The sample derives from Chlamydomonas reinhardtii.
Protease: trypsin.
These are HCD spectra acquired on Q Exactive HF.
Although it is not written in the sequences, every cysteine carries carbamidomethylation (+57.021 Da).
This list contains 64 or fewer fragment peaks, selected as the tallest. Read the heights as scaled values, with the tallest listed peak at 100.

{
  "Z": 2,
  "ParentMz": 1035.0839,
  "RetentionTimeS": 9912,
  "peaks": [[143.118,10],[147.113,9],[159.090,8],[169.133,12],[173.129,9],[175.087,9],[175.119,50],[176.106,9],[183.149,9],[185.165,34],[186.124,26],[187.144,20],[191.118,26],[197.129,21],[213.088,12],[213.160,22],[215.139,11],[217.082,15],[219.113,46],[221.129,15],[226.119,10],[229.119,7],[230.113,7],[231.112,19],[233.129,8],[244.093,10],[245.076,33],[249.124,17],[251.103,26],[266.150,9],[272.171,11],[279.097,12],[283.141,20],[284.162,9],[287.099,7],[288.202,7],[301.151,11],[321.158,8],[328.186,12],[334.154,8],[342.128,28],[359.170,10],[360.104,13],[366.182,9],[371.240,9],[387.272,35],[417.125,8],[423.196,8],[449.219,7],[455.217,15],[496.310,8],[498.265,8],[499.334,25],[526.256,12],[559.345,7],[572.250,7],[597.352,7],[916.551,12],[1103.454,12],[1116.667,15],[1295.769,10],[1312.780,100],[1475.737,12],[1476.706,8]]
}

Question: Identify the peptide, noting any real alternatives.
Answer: IVDEDGKPVSIVTLTDVLR - secure

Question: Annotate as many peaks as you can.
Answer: y(1) at 175.119 | a(2) at 185.165 | b(2) at 213.160 | internal PVS-H2O at 266.150 | internal PVS at 284.162 | y(2) at 288.202 | internal DGK at 301.151 | b(3) at 328.186 | internal DED at 360.104 | y(3) at 387.272 | internal DEDG at 417.125 | internal PVSIV at 496.310 | b(5) at 572.250 | y(8) at 916.551 | y(10) at 1116.667 | y(12)-NH3 at 1295.769 | y(12) at 1312.780

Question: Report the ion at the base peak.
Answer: The signal at m/z 1312.780 corresponds to y(12), namely the last 12 residues (PVSIVTLTDVLR), charge 1+.